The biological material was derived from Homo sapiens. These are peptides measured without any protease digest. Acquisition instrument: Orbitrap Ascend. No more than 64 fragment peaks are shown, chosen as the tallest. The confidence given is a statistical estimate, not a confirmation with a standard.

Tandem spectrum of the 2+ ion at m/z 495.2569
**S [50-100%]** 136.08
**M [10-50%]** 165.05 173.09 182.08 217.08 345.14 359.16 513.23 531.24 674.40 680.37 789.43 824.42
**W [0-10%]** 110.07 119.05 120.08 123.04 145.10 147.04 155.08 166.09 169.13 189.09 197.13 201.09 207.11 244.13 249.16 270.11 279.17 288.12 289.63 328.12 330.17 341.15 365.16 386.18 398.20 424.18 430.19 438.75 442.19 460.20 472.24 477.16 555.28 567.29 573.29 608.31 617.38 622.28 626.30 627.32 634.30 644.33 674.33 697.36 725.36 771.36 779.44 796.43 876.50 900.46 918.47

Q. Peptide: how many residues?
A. 9 amino acid residues.

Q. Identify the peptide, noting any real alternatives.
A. AEDGPRVVF (prob. 0.99)

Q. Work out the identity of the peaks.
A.
imm F	120.08
y1	166.09
a2	173.09
b2	201.09
int. DGP	270.11
a3	288.12
y5	617.38
y6	674.40
a7	697.36
b7	725.36
y7	789.43
a8	796.43
b8	824.42
y8-H2O	900.46
y8	918.47